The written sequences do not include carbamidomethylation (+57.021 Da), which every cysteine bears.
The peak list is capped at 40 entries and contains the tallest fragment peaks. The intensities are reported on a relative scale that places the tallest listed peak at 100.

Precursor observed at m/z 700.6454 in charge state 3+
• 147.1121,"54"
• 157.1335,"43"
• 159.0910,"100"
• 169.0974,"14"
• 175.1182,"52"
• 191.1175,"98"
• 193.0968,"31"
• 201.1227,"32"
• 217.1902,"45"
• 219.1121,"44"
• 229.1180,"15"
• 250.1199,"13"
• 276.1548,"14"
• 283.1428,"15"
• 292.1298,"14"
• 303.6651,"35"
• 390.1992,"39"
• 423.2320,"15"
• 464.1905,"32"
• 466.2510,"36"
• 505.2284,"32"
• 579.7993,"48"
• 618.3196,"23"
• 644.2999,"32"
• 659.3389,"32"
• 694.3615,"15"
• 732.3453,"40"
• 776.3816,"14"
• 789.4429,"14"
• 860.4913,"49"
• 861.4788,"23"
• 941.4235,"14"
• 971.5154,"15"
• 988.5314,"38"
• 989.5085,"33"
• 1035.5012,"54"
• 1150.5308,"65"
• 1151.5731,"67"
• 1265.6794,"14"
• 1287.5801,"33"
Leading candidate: FANYWMHN[Deamidated]GFVNIDNEK (high)
Monoisotopic mass: 2098.9207 Da
Mass error: -3.0 ppm
Bond coverage: 10 of 16
Taxon: Streptococcus mutans
Neutral mass: 2098.914 Da
Fragment ions:
• 147.1121,"54" "y1"
• 157.1335,"43" "?"
• 159.0910,"100" "immonium W"
• 169.0974,"14" "?"
• 175.1182,"52" "?"
• 191.1175,"98" "a2"
• 193.0968,"31" "?"
• 201.1227,"32" "int ID-CO"
• 217.1902,"45" "?"
• 219.1121,"44" "b2"
• 229.1180,"15" "int ID"
• 250.1199,"13" "?"
• 276.1548,"14" "y2"
• 283.1428,"15" "?"
• 292.1298,"14" "?"
• 303.6651,"35" "?"
• 390.1992,"39" "y3"
• 423.2320,"15" "?"
• 464.1905,"32" "int NYW"
• 466.2510,"36" "?"
• 505.2284,"32" "y4"
• 579.7993,"48" "?"
• 618.3196,"23" "y5"
• 644.2999,"32" "y11^2"
• 659.3389,"32" "?"
• 694.3615,"15" "?"
• 732.3453,"40" "y6"
• 776.3816,"14" "?"
• 789.4429,"14" "?"
• 860.4913,"49" "?"
• 861.4788,"23" "?"
• 941.4235,"14" "y15^2"
• 971.5154,"15" "?"
• 988.5314,"38" "?"
• 989.5085,"33" "?"
• 1035.5012,"54" "y9"
• 1150.5308,"65" "y10"
• 1151.5731,"67" "?"
• 1265.6794,"14" "?"
• 1287.5801,"33" "y11"

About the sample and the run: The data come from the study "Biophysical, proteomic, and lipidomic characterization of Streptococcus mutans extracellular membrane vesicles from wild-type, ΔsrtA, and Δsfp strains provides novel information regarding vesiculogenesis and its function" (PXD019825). Sample from Streptococcus mutans serotype C. Conditions of this sample: material: cytoplasmic membrane; medium: Terleckyj defined medium; genotype: wild type. The digestion used trypsin. Data were collected on Q Exactive HF.